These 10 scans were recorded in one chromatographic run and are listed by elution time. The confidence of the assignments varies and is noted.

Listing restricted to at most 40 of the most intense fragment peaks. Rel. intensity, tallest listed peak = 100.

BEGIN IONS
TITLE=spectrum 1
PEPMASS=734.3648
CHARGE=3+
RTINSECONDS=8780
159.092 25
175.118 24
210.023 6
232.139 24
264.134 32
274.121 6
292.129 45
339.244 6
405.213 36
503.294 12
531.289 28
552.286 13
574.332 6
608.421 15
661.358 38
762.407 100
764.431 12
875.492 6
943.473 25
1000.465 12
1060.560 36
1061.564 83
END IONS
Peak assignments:
- 762.407: y8
- 1061.564: y10
- 661.358: y7
- 531.289: y10^2
- 159.092: imm(W)
- 175.118: y1
- 232.139: y2
- 503.294: y5
- 574.332: y6
- 875.492: y9
Likeliest peptide: LKTGYSSADESWLTSATVAGR at M+1
Confidence: 90%
Intensity explained: 59% | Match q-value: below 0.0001

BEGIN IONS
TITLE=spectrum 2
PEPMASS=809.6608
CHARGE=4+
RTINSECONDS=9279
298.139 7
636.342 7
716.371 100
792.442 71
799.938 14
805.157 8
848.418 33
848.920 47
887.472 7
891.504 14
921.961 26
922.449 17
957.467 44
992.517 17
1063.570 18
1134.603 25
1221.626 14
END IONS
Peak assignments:
- 792.442: y7
- 848.920: b16^2 iso1
- 957.467: b18^2
- 848.418: b16^2
- 921.961: b17^2
- 1134.603: y10
- 1221.626: y11
- 891.504: y8
- 636.342: y5
Likeliest peptide: SRGTSAILVTHDQEEAFAVSDQVGVFKEGR at M+2
Confidence: 90%
Intensity explained: 60% | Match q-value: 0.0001

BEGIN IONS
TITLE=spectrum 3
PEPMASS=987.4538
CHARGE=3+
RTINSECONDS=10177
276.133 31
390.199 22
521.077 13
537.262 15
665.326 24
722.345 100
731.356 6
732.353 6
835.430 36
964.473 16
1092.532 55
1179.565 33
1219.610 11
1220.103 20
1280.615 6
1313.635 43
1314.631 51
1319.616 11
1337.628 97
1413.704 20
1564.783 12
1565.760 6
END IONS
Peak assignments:
- 722.345: y8
- 1337.628: y15
- 1092.532: y12
- 835.430: y9
- 1179.565: y13
- 276.133: b2
- 665.326: y7
- 390.199: y4
- 964.473: y10
- 537.262: y5
- 1319.616: y15-H2O
- 1280.615: y14
Likeliest peptide: FQSASGSDC[Carbamidomethyl]GIANVNIGTSGAEIGGAFGGEK at M+2
Confidence: 55%
Runners-up: FQSASGSDC[Carbamidomethyl]GIAN[Deamidated]VNIGTSGAEIGGAFGGEK at M+1 (confidence 20%); FQSASGSDC[Carbamidomethyl]GIANVN[Deamidated]IGTSGAEIGGAFGGEK at M+1 (confidence 15%)
The 1 Da shift has two readings: isotope or deamidation.

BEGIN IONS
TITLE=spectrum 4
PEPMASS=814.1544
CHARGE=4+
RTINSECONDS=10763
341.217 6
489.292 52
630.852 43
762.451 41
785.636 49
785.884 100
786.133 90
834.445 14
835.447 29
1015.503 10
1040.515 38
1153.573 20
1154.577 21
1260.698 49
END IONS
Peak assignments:
- 785.884: y28^4 iso1
- 786.133: y28^4 iso2
- 489.292: y8^2
- 785.636: y28^4
- 1260.698: y11
- 630.852: y11^2
- 762.451: y6
- 341.217: internal-LQV
Likeliest peptide: LPGSDNWETFNAGDKFNVPADSKFQLQVK at M+1
Confidence: 55%
Runners-up: anything else (confidence 45%)

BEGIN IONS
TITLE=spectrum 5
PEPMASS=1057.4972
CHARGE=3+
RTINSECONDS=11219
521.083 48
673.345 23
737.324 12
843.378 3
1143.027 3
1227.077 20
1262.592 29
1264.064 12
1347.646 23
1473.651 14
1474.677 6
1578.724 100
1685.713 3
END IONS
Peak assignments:
- 1262.592: y23^2
- 673.345: y6
- 1347.646: y25^2
- 1227.077: y22^2
- 1473.651: y13
- 737.324: y13^2
- 843.378: y15^2
- 1685.713: y15
Likeliest peptide: AGMSQGLAGLFLEAHPDPDNAKC[Carbamidomethyl]DGPC[Carbamidomethyl]ALR at M+2
Confidence: 60%
Runners-up: anything else (confidence 40%)

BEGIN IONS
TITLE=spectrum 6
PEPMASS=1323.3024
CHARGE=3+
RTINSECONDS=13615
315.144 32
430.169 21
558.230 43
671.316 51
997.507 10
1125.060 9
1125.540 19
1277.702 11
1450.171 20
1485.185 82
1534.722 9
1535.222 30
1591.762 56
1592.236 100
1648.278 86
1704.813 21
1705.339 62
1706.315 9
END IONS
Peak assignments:
- 1648.278: y29^2
- 1485.185: y26^2
- 1591.762: y28^2
- 671.316: b5
- 558.230: b4
- 315.144: internal-QW
- 1535.222: y27^2 iso1
- 430.169: b3
- 1704.813: y30^2
- 1277.702: y11
- 997.507: b8
- 1534.722: y27^2
- 1125.060: y20^2
Likeliest peptide: DQWQILNVANFEC[Carbamidomethyl]VPERDGTNSDGC[Carbamidomethyl]VILNFAQKK at M+2
Confidence: 20%
Runners-up: DQWQILNVANFVC[Carbamidomethyl]EPERDGTNSDGC[Carbamidomethyl]VIINFAQKK at M+2 (confidence 20%); DQWQILNVANFVC[Carbamidomethyl]EPERDGTN[Deamidated]SDGC[Carbamidomethyl]VIINFAQKK at M+1 (confidence 15%); anything else (confidence 45%)

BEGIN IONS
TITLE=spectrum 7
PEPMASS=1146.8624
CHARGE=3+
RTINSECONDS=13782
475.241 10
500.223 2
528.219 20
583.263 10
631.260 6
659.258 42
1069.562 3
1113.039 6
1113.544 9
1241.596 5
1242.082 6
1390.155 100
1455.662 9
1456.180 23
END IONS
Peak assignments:
- 1390.155: y22^2
- 659.258: b6
- 528.219: b5
- 475.241: y3
- 1113.544: y17^2 iso1
- 1113.039: y17^2
- 631.260: a6
- 1241.596: y19^2
- 500.223: a5
Likeliest peptide: ADGFHMPAEWAPQTQVWMVWPERPDNWR at M+1
Confidence: 60%
Runners-up: anything else (confidence 40%)

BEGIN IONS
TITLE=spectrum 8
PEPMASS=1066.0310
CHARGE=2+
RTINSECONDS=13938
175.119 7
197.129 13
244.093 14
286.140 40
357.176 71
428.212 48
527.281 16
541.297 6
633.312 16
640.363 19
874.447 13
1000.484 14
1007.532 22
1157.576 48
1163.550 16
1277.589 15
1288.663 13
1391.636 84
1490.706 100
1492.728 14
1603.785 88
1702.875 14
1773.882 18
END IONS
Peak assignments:
- 1490.706: y11
- 1603.785: y12
- 1391.636: y10
- 357.176: b4
- 428.212: b5
- 286.140: b3
- 640.363: b7
- 1773.882: y14
- 527.281: b6
- 1163.550: y8
- 1277.589: y9
- 1000.484: y7
- 175.119: y1
Likeliest peptide: GEVAAVLVNNYYWYALER at M+1
Confidence: 99%
Intensity explained: 75% | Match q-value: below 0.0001

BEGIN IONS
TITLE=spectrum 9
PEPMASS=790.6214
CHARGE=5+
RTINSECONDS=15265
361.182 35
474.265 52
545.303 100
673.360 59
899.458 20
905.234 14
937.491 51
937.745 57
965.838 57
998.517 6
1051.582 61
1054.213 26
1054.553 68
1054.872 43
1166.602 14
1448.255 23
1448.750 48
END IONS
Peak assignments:
- 545.303: y5
- 1054.553: y29^3
- 1051.582: y10
- 673.360: y6
- 965.838: b27^3
- 474.265: y4
- 1448.750: b27^2 iso1
- 361.182: y3
- 1054.213: b30^3
- 1448.255: b27^2
- 1166.602: y11
Likeliest peptide: SLEAVLDGFKGERFEAPGLAIDLTHIDPPALQALADR at M+3
Confidence: 60%
Runners-up: anything else (confidence 40%)

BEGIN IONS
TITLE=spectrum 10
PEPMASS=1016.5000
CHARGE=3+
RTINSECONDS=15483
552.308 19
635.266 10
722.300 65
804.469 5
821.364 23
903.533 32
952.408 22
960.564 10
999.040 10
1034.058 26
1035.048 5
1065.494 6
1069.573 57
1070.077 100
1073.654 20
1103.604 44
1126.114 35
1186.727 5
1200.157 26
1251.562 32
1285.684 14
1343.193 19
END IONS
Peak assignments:
- 722.300: y5
- 1251.562: y10
- 903.533: b9
- 821.364: y6
- 952.408: y7
- 1073.654: b11
- 960.564: b10
- 635.266: y4
- 1065.494: y8
- 1186.727: b12
- 804.469: b8
Likeliest peptide: HGIVLGNLVGLIDSDYQGELMVSC[Carbamidomethyl]WNR at M+2
Confidence: 80%
Runners-up: HGIVLGNLVGLIDSDYQ[Deamidated]GELMVSC[Carbamidomethyl]WNR at M+1 (confidence 10%)
The 1 Da shift has two readings: isotope or deamidation.

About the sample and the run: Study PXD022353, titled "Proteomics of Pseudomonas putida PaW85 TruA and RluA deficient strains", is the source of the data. The origin of the sample is Pseudomonas putida KT2440. Sample conditions: strain: PaW85 (KT2440 isogenic); material: whole cells; genotype: rluA deletion; medium: M9 glucose + casamino acids; time: mid-log phase. Proteolysis was carried out with trypsin. The mass spectrometer was LTQ Orbitrap XL.